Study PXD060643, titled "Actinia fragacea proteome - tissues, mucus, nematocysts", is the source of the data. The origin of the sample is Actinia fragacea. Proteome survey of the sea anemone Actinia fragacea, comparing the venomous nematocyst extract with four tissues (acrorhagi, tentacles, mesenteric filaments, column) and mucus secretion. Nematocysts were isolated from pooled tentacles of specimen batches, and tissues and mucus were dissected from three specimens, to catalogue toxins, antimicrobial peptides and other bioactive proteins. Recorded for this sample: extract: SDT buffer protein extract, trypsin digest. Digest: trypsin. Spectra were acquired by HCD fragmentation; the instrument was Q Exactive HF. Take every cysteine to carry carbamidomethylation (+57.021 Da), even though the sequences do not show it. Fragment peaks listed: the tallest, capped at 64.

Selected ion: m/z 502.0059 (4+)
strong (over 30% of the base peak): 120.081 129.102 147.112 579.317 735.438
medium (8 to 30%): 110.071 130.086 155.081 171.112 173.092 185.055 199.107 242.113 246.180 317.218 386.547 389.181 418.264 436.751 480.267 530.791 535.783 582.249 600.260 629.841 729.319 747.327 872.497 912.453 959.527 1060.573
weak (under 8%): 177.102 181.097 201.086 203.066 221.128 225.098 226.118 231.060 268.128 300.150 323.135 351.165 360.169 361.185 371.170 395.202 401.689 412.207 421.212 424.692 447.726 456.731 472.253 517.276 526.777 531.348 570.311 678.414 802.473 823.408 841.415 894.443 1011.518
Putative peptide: DN(deam)KPGSFTPTSHGFLTAVK
Confidence: fairly high
Mods: deamidation on N2
Calculated mass: 2003.9953 Da
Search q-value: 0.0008
Protein match: Uncharacterized protein LOC116294986 (LOC116294986, A0A6P8HTI4)
Residues: 44-62
Measured neutral mass: 2003.994 Da
Stretches of unproven order: D1-N2, K3-S6
Fragment assignments: 110.071 H immonium; 120.081 F immonium; 129.102 y1-H2O+; 130.086 y1-NH3+; 147.112 y1+; 155.081 internal PG; 171.112 internal AV; 173.092 internal TA; 181.097 internal TP-H2O; 199.107 internal TP; 203.066 a2+; 225.098 internal SH; 231.060 b2+; 242.113 internal PGS; 246.180 y2+; 317.218 y3+; 386.547 y11+++; 389.181 internal PGSF; 418.264 y4+; 424.692 b8++; 436.751 y8++; 480.267 y9++; 530.791 y10++; 531.348 y5+; 570.311 y11-H2O++; 579.317 y11++; 582.249 b6-H2O+; 600.260 b6+; 629.841 y12++; 678.414 y6+; 729.319 b7-H2O+; 735.438 y7+; 747.327 b7+; 872.497 y8+; 959.527 y9+; 1060.573 y10+